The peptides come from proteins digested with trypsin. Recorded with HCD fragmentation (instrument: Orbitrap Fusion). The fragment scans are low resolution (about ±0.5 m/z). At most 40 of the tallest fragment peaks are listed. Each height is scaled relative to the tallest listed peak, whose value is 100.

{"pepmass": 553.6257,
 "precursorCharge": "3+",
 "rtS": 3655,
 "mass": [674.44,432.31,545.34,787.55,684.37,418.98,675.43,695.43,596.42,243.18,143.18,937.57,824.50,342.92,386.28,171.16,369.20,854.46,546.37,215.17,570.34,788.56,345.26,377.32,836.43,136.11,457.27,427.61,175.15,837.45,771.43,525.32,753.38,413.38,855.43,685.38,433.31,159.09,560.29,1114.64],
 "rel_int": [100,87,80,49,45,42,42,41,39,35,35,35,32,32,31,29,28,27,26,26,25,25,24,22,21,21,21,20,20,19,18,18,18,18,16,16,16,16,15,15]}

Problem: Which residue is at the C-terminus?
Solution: Arginine (R).

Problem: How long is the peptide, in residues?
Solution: Length: 15 residues.

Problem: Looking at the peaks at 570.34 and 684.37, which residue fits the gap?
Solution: The interval measures 114.03 and matches asparagine (N), residue mass 114.04.

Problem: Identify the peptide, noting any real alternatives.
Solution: (-17.03)-QHHALNSTLEISGLR
Reliability: 99%

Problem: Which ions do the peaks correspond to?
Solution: 175.15 y(1); 345.26 y(3); 432.31 y(4); 674.44 y(6); 787.55 y(7); 457.27 b(4); 570.34 b(5); 684.37 b(6); 342.92 b(6)^2; 771.43 b(7); 1114.64 b(10); 369.20 b(3)-NH3; 753.38 b(7)-H2O; 377.32 b(7)-H2O^2; 854.46 b(8)-H2O; 386.28 b(7)^2 or b(3); 545.34 y(5) or y(10)^2; 433.31 y(4) 13C; 675.43 y(6) 13C; 685.38 b(6) 13C; 788.56 y(7) 13C; 855.43 b(8)-H2O 13C

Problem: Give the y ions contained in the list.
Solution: y1, y3, y4, y6 and y7.

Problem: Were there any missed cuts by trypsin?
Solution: None present.

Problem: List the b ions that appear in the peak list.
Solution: b4, b5, b6, b7 and b10.